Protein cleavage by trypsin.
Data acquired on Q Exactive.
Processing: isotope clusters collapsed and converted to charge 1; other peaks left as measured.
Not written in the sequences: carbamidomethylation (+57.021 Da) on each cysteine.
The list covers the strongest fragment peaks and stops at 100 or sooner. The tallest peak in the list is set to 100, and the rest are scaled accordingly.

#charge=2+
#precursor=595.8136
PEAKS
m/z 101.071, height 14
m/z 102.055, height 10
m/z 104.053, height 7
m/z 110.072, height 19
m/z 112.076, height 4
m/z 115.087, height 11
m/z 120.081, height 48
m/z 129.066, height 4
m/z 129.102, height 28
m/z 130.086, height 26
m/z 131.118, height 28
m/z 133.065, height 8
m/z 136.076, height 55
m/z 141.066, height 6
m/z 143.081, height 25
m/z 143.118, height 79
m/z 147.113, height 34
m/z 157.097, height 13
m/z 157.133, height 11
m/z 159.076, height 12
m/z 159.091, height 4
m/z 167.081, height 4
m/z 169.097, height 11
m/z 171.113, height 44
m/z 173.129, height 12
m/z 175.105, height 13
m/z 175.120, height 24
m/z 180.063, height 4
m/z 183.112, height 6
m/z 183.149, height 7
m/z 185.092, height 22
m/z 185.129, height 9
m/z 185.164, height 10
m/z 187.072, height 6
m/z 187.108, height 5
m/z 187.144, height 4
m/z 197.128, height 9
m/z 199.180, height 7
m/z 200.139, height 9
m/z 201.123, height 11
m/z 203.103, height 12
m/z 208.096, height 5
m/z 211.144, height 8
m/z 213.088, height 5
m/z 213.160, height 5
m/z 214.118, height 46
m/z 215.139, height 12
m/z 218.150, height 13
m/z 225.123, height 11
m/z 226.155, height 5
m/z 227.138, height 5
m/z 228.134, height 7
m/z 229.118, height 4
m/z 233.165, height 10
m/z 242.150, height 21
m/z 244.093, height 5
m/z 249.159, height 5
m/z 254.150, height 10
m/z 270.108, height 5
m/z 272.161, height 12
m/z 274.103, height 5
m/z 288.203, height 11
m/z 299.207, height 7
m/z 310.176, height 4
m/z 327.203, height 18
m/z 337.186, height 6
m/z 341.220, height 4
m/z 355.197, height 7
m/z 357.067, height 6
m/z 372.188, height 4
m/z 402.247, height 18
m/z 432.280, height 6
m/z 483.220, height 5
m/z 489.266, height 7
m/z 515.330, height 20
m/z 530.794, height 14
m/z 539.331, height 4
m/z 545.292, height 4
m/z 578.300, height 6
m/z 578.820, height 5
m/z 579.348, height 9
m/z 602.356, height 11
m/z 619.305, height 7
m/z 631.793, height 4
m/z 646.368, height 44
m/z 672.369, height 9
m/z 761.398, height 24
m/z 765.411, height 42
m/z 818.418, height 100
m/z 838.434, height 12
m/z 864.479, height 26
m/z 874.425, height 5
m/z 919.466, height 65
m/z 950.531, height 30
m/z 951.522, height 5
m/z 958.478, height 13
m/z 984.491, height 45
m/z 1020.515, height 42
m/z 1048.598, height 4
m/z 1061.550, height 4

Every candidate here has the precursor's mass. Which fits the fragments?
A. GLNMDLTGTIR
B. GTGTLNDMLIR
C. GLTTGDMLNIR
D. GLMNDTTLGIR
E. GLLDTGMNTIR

Candidate C, GLTTGDMLNIR. Matched b and y fragment ions: 4 for A, 4 for B, 11 for C, 4 for D and 4 for E.

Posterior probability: 0.99
Assigned peaks: y1 (175.120), y2 (288.203), y3 (402.247), y4 (515.330), y5 (646.368), y6 (761.398), y7 (818.418), y8 (919.466), y9 (1020.515), b2 (171.113), b3 (272.161), b3-H2O (254.150), b4-H2O (355.197), a2 (143.118), int(TGD) (274.103), int(LNI) (341.220), imm. M (104.053)